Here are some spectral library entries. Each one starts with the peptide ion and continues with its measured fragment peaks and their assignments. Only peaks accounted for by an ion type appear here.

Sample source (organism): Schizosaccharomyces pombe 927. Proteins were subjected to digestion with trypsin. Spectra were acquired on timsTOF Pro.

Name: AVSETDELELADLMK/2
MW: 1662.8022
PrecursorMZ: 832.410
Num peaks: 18
318.13 221 int(SET)
369.18 567 b4-H2O
387.19 230 b4
413.24 207 int(LADL)
506.26 340 y4
577.30 999 y5
673.36 716 y6-NH3
690.39 952 y6
714.30 266 b7-H2O
738.86 207 y13-NH3 2+
819.42 954 y7
914.51 302 y8-H2O
932.51 340 y8
956.43 361 b9-H2O
974.43 209 b9
1061.55 420 y9
1176.58 347 y10
1277.63 619 y11
How sure: high, 99%

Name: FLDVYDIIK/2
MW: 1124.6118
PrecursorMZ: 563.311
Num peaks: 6
376.19 384 b3
488.30 565 y4
651.37 999 y5
750.44 174 y6
865.46 601 y7
978.54 140 y8
How sure: high, 99%

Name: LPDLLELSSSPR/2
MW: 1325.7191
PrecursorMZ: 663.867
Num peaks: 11
298.17 92 a3
326.17 489 b3
342.18 184 y3-NH3
421.25 154 b4-H2O
533.26 323 y5
598.32 98 y11-H2O 2+
607.33 107 y11 2+
646.35 548 y6
681.39 136 b6
775.40 999 y7
888.48 595 y8
How sure: high, 99%

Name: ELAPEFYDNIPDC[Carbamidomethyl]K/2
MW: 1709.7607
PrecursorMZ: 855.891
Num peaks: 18
243.13 40 b2
374.17 105 int(PEF)
422.17 44 y3
445.20 45 int(APEF)
519.22 551 y4
522.25 43 b5-H2O
537.24 50 int(PEFY)
540.21 32 int(FYDN)
632.31 31 y5
652.27 35 int(PEFYD)
690.29 40 y11-H2O 2+
734.82 88 y12 2+
746.35 137 y6
861.37 92 y7
1024.43 36 y8
1171.51 36 y9
1192.56 45 b10
1397.60 999 y11
How sure: high, 99%